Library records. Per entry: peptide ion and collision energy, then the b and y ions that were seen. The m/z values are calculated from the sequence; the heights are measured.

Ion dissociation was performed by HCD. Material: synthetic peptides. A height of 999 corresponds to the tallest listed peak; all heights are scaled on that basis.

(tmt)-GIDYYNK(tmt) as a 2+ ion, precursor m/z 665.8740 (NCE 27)
287.19,60 (b1+)
376.28,140 (y1+)
400.28,130 (b2+)
490.32,110 (y2+)
515.30,999 (b3+)
653.38,150 (y3+)
678.37,120 (b4+)
816.45,649 (y4+)
841.43,50 (b5+)
931.47,130 (y5+)
955.47,60 (b6+)

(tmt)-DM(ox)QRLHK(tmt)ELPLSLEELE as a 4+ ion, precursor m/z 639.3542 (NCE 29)
148.06,195 (y1+)
261.14,146 (y2+)
345.20,24 (b1+)
504.95,12 (b8+++)
542.64,61 (b9+++)
612.69,85 (b11+++)
641.70,219 (b12+++)
679.40,231 (b13+++)
722.41,475 (b14+++)
765.42,999 (b15+++)
803.12,97 (b16+++)
962.05,12 (b12++)

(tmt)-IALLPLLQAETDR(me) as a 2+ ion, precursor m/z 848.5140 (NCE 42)
189.13,679 (y1+)
304.16,50 (y2+)
343.25,589 (b1+)
405.21,130 (y3+)
414.29,999 (b2+)
527.38,639 (b3+)
534.25,20 (y4+)
605.29,40 (y5+)
640.46,310 (b4+)
733.35,20 (y6+)
737.51,20 (b5+)
846.43,20 (y7+)
850.60,70 (b6+)
959.52,20 (y8+)
963.68,20 (b7+)
1056.57,200 (y9+)
1169.65,50 (y10+)
1282.74,30 (y11+)
1353.77,80 (y12+)

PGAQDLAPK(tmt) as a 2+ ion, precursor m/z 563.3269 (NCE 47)
155.08,480 (b2+)
226.12,280 (b3+)
354.18,230 (b4+)
376.28,390 (y1+)
469.20,100 (b5+)
473.33,999 (y2+)
544.37,170 (y3+)
657.45,50 (y4+)
772.48,30 (y5+)

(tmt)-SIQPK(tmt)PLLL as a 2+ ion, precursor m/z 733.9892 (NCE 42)
245.19,60 (y2+)
317.20,689 (b1+)
430.29,589 (b2+)
455.32,460 (y4+)
506.83,699 (b5++)
555.36,90 (b6++)
558.34,999 (b3+)
611.90,300 (b7++)
655.40,50 (b4+)
668.44,120 (b8++)
812.58,70 (y5+)
909.63,290 (y6+)
1012.66,30 (b5+)
1037.69,50 (y7+)
1150.78,30 (y8+)

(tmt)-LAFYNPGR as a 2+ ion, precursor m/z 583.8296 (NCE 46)
175.12,959 (y1+)
232.14,40 (y2+)
329.19,430 (y3+)
343.25,729 (b1+)
414.29,999 (b2+)
443.24,100 (y4+)
561.36,779 (b3+)
606.30,120 (y5+)
724.42,230 (b4+)
753.37,80 (y6+)
824.40,140 (y7+)
838.47,120 (b5+)

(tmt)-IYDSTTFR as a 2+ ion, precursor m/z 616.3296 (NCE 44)
175.12,999 (y1+)
322.19,160 (y2+)
343.25,460 (b1+)
423.24,60 (y3+)
506.32,260 (b2+)
524.28,60 (y4+)
611.31,799 (y5+)
621.34,679 (b3+)
708.38,260 (b4+)
726.34,70 (y6+)
809.42,140 (b5+)
889.41,220 (y7+)
910.47,50 (b6+)